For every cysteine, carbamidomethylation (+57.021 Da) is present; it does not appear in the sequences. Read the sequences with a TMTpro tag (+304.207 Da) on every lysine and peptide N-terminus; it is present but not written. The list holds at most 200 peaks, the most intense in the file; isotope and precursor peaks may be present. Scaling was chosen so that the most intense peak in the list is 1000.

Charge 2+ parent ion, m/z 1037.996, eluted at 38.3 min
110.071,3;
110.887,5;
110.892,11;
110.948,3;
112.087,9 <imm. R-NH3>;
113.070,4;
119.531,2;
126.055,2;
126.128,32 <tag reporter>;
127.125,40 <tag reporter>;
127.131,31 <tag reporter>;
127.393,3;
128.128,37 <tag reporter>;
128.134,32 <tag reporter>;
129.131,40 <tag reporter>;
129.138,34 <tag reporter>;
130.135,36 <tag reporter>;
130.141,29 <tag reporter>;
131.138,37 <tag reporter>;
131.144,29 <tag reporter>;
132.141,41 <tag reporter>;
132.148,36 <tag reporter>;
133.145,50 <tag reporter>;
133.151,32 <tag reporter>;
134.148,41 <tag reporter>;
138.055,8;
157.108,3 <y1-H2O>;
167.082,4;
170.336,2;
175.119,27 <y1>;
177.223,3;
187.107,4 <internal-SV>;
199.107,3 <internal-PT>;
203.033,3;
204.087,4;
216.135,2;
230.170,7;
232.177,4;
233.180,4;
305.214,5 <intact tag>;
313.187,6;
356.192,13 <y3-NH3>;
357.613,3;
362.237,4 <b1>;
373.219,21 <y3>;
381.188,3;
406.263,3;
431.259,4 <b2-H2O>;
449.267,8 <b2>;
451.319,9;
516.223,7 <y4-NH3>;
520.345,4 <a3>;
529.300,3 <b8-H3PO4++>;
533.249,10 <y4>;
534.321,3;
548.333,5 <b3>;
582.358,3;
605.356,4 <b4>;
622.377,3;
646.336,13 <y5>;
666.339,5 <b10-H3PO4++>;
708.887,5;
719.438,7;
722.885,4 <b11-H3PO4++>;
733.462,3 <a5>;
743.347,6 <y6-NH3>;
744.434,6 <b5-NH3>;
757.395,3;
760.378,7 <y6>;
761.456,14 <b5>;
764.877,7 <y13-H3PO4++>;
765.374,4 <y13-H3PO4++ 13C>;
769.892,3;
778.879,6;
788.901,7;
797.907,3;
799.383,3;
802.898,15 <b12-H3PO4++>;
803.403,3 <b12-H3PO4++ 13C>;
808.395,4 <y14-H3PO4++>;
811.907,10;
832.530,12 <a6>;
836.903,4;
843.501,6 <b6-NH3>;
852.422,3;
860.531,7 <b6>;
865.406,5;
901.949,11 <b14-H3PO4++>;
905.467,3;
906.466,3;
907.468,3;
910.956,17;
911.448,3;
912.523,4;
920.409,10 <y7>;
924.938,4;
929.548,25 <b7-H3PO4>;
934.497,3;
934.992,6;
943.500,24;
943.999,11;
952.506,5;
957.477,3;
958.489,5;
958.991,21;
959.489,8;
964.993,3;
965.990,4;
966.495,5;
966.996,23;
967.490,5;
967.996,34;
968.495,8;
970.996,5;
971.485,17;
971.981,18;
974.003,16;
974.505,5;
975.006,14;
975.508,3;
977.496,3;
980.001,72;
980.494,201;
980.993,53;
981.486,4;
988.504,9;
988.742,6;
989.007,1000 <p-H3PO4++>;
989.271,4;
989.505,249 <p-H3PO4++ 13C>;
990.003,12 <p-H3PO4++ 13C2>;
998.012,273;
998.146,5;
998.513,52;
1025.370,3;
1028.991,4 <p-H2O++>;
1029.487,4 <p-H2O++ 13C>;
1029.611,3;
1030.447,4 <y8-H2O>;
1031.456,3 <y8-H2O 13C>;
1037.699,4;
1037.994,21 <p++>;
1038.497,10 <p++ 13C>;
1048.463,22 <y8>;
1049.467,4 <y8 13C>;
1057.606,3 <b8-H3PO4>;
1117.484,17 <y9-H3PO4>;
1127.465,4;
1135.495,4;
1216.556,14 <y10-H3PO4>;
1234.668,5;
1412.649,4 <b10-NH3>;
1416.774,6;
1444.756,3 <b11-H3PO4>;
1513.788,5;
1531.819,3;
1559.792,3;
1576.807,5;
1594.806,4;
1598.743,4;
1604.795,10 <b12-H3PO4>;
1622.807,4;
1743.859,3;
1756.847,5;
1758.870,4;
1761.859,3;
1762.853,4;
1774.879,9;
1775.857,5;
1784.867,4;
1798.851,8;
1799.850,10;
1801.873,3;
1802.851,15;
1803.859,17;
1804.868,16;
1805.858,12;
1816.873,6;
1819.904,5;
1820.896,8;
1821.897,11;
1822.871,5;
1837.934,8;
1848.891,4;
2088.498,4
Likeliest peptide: GSVGRVS(+79.97)QCNLCPTR
Reliability: 0.99
Modified residues: phosphorylation on S7
Molecular formula: C74[13C]7H141N26[15N]2O29PS2
Calculated mass: 2073.9774 Da
Matched intensity: 62%
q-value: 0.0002
From protein: SPATS2-like protein (SPATS2L, Q9NUQ6)
Protein positions: 525-539
Neutral mass: 2073.977 Da

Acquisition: Organism(s): Homo sapiens. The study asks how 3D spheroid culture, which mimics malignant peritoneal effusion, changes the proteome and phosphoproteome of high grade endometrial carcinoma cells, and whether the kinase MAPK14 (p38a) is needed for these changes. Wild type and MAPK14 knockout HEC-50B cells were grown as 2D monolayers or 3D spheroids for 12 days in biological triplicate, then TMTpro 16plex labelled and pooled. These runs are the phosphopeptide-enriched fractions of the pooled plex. CSK lysis, reduction/alkylation, LysC/trypsin digestion, TMTpro 16plex labelling, pooling, high pH reversed-phase fractionation, Fe-NTA phosphopeptide enrichment; nanoLC on Aurora C18, 100 min gradient, Orbitrap Exploris 480 turboTMTpro, HCD. Experimental condition: strain: HEC-50B; material: cells; time: 12 days culture; extract: phosphopeptides (Fe-NTA enrichment); mixed conditions: wild type and MAPK14 knockout, 2D monolayer and 3D spheroid; fraction: 1. Proteins were cut into peptides with trypsin. Mass spectrometer: Orbitrap Exploris 480. Fragmentation method: HCD.